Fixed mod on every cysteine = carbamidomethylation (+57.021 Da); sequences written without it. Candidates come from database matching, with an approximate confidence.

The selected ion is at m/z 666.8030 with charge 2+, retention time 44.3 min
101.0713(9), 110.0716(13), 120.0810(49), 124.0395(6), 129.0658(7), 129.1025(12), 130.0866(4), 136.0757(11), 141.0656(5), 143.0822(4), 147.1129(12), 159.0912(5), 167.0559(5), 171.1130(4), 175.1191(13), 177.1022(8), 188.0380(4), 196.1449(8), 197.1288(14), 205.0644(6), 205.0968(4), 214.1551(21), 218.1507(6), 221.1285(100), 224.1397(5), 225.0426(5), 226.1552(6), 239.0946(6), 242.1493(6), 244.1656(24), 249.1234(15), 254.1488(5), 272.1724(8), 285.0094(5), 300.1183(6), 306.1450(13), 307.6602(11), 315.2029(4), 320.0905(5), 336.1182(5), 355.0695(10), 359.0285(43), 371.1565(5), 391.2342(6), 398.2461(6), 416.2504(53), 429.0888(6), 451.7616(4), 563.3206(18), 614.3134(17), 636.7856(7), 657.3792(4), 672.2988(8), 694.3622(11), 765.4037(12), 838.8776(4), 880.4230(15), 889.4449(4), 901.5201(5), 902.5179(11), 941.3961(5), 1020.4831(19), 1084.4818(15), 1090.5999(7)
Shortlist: {"TFGM(ox)DAMFPTAK": "99%"}
Elemental formula: C59H89N13O18S2
Precursor error: +1.8 ppm
Cleavages seen: 9 of 11
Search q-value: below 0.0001
From protein: Pyruvate dehydrogenase E1 component (aceE, Q0RFQ0)
Location: 547-558
Protein's organism: Frankia alni
Observed mass: 1331.591 Da
Explained peaks: y1 at 147.1129, y2 at 218.1507, y4 at 416.2504, y5 at 563.3206, y6 at 694.3622, y7 at 765.4037, y8 at 880.4230, y10 at 1084.4818, b2 at 249.1234, b3 at 306.1450, y1-18 at 129.1025, y1-17 at 130.0866, y10-64 at 1020.4831, a2 at 221.1285, internal FG-28 at 177.1022, internal GM(ox) at 205.0644, internal FG at 205.0968, internal GM(ox)D at 320.0905, imm. F at 120.0810

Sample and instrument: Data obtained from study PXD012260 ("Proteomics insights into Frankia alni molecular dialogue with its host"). Species sampled: Frankia alni ACN14a. Conditions of this sample: strain: ACN14a. Proteolysis: trypsin. These spectra were measured on Q Exactive.